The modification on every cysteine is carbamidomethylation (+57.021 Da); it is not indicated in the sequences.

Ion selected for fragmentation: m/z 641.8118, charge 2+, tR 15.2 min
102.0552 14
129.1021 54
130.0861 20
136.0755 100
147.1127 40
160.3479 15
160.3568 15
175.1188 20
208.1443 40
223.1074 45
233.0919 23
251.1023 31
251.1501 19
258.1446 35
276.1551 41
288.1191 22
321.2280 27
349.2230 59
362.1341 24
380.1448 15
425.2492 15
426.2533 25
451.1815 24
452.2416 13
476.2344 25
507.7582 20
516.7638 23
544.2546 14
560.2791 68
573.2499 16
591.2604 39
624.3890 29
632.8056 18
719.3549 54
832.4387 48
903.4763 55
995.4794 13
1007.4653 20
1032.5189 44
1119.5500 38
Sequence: YSEALKDAQ(deam)EK (firm, 98%)
Molecular formula: C55H87N13O22 | Intensity explained: 77% | Bond coverage: 9 of 10
Annotated peaks: 136.08 -> imm Y; 560.28 -> y10(2+); 903.48 -> y8; 719.35 -> y6; 129.10 -> y1-18; 832.44 -> y7; 223.11 -> a2; 1032.52 -> y9; 276.16 -> y2; 147.11 -> y1; 591.26 -> y5; 1119.55 -> y10; 258.14 -> y2-18; 251.10 -> b2; 476.23 -> y4; 451.18 -> b4; 362.13 -> b3-18; 233.09 -> b2-18; 516.76 -> y9(2+); 288.12 -> int(SEA); 507.76 -> y9-18(2+); 1007.47 -> b9; 130.09 -> y1-17; 632.81 -> prec-18(2+); 573.25 -> y5-18; 380.14 -> b3; 102.06 -> imm E; 452.24 -> y8(2+)

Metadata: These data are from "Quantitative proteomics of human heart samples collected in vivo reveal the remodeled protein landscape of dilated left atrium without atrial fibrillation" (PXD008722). The biological source of the sample is Homo sapiens. Tissue homogenized, TCA precipitated, reduced/alkylated, Lys-C/trypsin in-solution digest, C18 SepPak desalting, high-pH reversed-phase prefractionation into 12 fractions; nano-LC C18 1 h gradient, Q Exactive HF, positive ESI, data-dependent Top12 HCD. Protein cleavage by trypsin. For these spectra the fragmentation method was HCD.